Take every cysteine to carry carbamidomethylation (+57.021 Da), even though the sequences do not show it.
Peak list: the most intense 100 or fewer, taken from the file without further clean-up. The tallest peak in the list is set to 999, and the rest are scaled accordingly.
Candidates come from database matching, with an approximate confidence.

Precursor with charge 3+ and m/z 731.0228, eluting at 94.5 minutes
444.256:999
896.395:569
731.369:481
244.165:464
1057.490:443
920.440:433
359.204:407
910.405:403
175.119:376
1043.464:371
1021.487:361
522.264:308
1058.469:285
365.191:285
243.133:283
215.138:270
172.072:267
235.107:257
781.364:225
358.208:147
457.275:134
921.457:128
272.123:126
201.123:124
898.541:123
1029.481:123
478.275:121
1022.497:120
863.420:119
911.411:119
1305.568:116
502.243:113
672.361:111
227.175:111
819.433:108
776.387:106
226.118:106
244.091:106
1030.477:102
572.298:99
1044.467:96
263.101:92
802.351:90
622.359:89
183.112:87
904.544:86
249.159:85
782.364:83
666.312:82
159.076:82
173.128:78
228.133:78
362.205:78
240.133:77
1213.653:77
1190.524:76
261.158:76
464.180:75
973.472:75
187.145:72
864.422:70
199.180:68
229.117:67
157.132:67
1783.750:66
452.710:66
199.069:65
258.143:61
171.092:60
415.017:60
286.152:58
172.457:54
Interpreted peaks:
- y2 +PK, 244.165
- y3 +N, 358.208
- y4 +V, 457.275
- y5 +D, 572.298
- y7 +GF, 776.387
- y8 +S, 863.420
- y9 +G, 920.440
- y10 +T, 1021.487
- b2 +VQ, 228.133
- b3 +H, 365.191
- b4 +L, 478.275
- b8, 910.405
- y3-NH3++, 171.092
- y10-H2O++, 502.243
- internal FIT, 362.205
- y8 M+1, 864.422
- b8 M+1, 911.411
- y9 M+1, 921.457
- y10 M+1, 1022.497
Proposed peptides:
- VQHLMEDGFITGSGFDVNPK, almost certain
Modified residues: none; Formula: C97H147N25O31S; Error: +2.3 ppm; Explained intensity: 28%; Backbone bonds with an ion: 12 of 19; Measured neutral mass: 2190.047 Da; Order not shown by the fragments: V1-Q2, M5-G8, F9-I10, G14-F15, P19-K20

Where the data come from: Conditions of this sample: organism: human gut metagenome; material: feces. Proteins were digested with trypsin. Run on Q Exactive HF.